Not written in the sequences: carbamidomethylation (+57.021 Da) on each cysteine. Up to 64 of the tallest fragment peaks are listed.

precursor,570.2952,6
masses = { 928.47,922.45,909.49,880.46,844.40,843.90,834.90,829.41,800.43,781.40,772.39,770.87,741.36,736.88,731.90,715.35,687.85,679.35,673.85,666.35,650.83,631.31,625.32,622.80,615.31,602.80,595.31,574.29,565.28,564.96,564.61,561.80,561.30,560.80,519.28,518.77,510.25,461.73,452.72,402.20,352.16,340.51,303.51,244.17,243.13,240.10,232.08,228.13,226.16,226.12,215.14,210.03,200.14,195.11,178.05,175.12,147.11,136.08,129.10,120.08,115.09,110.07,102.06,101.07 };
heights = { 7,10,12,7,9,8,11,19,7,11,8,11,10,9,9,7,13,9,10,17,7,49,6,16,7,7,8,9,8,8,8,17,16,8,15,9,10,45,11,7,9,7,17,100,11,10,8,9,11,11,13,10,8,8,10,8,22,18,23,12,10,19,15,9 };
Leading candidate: HTRPSQTNPQGGIIEQEAPIHVSNVMHVDPK - probable
PTMs: none
Formula: C146H234N46O47S
Calculated monoisotopic mass: 3415.7055 Da
Precursor error: +6.4 ppm
Bonds covered: 8 of 30
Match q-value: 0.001
From protein: Large ribosomal subunit protein uL24 (rplX, A0ABT6T993)
Protein positions: 58-88
Precursor neutral mass: 3415.728 Da
Annotated peaks: y_2 (244.17), b_12++ (631.31), b_8++ (461.73), y_1-H2O (129.10), y_1 (147.11), immonium H (110.07), b_12-NH3++ (622.80), b_5-H2O (561.30), immonium E (102.06), int. IE-CO (215.14), b_13++ (687.85), y_2-H2O (226.16), b_8-H2O++ (452.72), int. IE (243.13), int. PQ (226.12), b_8 (922.45), b_9++ (510.25), immonium Q (101.07), int. HVD (352.16), int. GGI (228.13), b_10++ (574.29), b_10-H2O++ (565.28), b_11++ (602.80), b_11+++ (402.20), b_9+++ (340.51)

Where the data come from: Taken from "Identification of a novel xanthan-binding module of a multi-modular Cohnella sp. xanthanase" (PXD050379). Sample species: Cohnella sp. Sample conditions: strain: 56 VKM B-36720; genome: JAZDQE000000000; material: culture supernatant (secretome); extract: in-gel tryptic digest. The proteins had been digested by trypsin. Instrument used: Q Exactive HF. Fragmentation used: HCD.